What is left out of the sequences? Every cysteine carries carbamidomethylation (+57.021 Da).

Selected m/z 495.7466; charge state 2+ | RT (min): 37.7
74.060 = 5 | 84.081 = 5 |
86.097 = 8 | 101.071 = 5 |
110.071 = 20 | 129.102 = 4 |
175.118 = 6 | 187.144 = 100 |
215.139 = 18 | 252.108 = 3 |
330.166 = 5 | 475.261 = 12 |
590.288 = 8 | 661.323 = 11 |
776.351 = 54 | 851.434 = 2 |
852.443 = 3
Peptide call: TLDADTAQR, probability 99%
Modifications: none
Elemental formula: C39H67N13O17
Precursor error: +0.9 ppm
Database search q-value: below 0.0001
Protein's organism: Pseudomonas putida
Residues whose order the peaks leave open: T1-L2, T6-Q8
Peak annotations: y1+ at 175.12; y4+ at 475.26; y5+ at 590.29; y6+ at 661.32; y7+ at 776.35; b2+ at 215.14; b3+ at 330.17; a1+ at 74.06; a2+ at 187.14; L/I immonium at 86.10; Q immonium at 101.07

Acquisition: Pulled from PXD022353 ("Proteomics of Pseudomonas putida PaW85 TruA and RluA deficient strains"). The sample material stems from Pseudomonas putida KT2440. Experimental condition: strain: PaW85 (KT2440 isogenic); material: whole cells; genotype: wild type; medium: M9 glucose + casamino acids; time: mid-log phase. The sample was digested using trypsin. Acquisition instrument: LTQ Orbitrap XL.